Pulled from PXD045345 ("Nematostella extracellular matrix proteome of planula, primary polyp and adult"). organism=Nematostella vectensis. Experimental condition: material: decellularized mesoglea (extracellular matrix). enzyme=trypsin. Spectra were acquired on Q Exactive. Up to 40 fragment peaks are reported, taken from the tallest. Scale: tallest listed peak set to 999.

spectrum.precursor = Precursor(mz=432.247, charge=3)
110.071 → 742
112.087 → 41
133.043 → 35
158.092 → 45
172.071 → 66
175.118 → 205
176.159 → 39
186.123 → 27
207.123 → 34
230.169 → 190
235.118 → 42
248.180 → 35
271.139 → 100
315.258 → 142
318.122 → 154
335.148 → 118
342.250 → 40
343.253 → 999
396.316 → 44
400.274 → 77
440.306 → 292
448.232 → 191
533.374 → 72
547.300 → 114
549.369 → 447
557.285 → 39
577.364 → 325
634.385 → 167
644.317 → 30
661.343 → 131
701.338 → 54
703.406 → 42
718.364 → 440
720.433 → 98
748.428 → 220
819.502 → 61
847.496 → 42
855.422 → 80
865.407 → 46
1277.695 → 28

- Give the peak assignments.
  175.118 [y(1) +R]; 335.148 [y(2) +C[Carbamidomethyl]]; 448.232 [y(3) +I]; 547.300 [y(4) +V]; 661.343 [y(5) +N]; 718.364 [y(6) +G]; 855.422 [y(7) +H]; 343.253 [b(1) +[TMT6plex]-I]; 440.306 [b(2) +P]; 577.364 [b(3) +H]; 634.385 [b(4) +G]; 748.428 [b(5) +N]; 847.496 [b(6) +V]; 158.092 [y(1)-NH3]; 318.122 [y(2)-NH3]; 644.317 [y(5)-NH3]; 701.338 [y(6)-NH3]; 315.258 [a(1)]; 549.369 [a(3)]; 720.433 [a(5)]; 819.502 [a(6)]; 172.071 [internal-GN]; 207.123 [internal-PH-CO]; 235.118 [internal-PH]; 271.139 [internal-GNV]; 110.071 [Imm-H]; 112.087 [Imm-R-NH3]; 133.043 [Imm-C(cam)]; 230.169 [intact tag]

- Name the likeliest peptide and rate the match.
  [TMT6plex]-IPHGNVIC[Carbamidomethyl]R
Confidence: secure
Alternatives: -

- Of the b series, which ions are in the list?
  b1, b2, b3, b4, b5 and b6.

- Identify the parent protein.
  Deleted in malignant brain tumors 1 protein-like (NEMVEDRAFT_v1g199744, A7RNK2), residues 1113 to 1121.